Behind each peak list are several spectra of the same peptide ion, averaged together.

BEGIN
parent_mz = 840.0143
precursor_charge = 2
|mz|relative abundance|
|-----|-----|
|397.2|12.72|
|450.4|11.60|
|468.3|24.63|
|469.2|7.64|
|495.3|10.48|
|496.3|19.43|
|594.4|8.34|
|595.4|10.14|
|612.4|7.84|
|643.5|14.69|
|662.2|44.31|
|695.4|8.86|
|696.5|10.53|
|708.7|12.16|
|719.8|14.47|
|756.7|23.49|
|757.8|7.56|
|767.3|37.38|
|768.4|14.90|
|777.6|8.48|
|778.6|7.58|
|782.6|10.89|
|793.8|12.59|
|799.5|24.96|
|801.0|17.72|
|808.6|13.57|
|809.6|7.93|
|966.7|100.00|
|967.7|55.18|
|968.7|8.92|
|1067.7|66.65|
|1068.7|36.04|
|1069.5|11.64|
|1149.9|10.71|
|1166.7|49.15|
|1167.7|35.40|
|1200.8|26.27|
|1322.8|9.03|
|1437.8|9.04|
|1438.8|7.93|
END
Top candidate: QLDGVVTPILQLRVK
Posterior probability: 99%
Could also be: none found
Molecular formula: C76H135N21O21
Theoretical neutral mass: 1678.0141 Da
Matched intensity: 72%
Bonds covered: 7 of 14
Protein: Meiotically up-regulated gene 35 protein (mug35, O94435)
Order taken from the database: Q1-L2, G4-V5, P8-I9, Q11-K15
Peak assignments: b4-NH3+ (397.2) | b5-H2O+ (495.3) | b5-NH3+ (496.3) | b6-H2O+ (594.4) | b6-NH3+ (595.4) | b6+ (612.4) | y5+ (643.5) | y12++ (662.2) | b7-H2O+ (695.4) | b7-NH3+ (696.5) | y13++ (719.8) | y6+ (756.7) | y6+ isotope (757.8) | b14++ or y14-H2O++ (767.3) | y8+ (966.7) | y8+ isotope (967.7) | y9+ (1067.7) | y9+ isotope (1068.7) | y10+ (1166.7) | y10+ isotope (1167.7) | y12+ (1322.8) | y13+ (1437.8) | y13+ isotope (1438.8)

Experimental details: Species: Schizosaccharomyces pombe. Fragmentation was done with CID. The fragment scans are low resolution (about ±0.5 m/z).